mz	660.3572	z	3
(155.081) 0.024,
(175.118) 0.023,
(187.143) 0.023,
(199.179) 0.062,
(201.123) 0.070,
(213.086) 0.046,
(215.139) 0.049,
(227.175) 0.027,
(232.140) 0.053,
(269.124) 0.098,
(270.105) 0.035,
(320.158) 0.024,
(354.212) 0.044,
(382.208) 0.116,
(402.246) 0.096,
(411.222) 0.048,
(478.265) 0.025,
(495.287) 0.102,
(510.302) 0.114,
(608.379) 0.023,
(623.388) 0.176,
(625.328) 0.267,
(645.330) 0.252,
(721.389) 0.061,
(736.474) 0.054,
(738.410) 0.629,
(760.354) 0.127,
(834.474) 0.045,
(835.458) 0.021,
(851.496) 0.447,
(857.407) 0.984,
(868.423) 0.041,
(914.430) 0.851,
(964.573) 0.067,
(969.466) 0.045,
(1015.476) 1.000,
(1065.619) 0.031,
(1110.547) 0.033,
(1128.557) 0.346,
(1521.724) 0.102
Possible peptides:
1) DLKPGNILITGPDS[Formyl]QGLGR (prob. 85%)
2) something unlisted (prob. 15%)
Modifications: formylation on S14; Mass error: +0.7 ppm; Intensity explained: 89%; Bonds covered: 11 of 18; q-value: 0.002; Protein's organism: Homo sapiens; Residues whose order the peaks leave open: D1-N6, S14-Q15, G16-L17
Peaks accounted for: int. PG 155.081, y1 175.118, int. IT-CO 187.143, int. IL-CO 199.179, a2 201.123, int. PD 213.086, int. IT 215.139, int. IL 227.175, y2 232.140, int. PGN 269.124, int. GPD 270.105, int. PGNI 382.208, y4 402.246, int. PGNIL 495.287, b6 625.328, y6 645.330, b7-NH3 721.389, b7 738.410, y7 760.354, b8-NH3 834.474, b8 851.496, y8 857.407, y9 914.430, b9 964.573, y10 1015.476, b10 1065.619, y11-H2O 1110.547, y11 1128.557

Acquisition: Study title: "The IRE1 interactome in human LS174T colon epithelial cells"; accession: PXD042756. The sample analysed here came from Homo sapiens. Recorded for this sample: strain: LS174T; material: colon epithelial cell line. Proteins were subjected to digestion with trypsin. Instrument: Q Exactive. Fragments with a clear isotope pattern were recalculated as singly charged ions.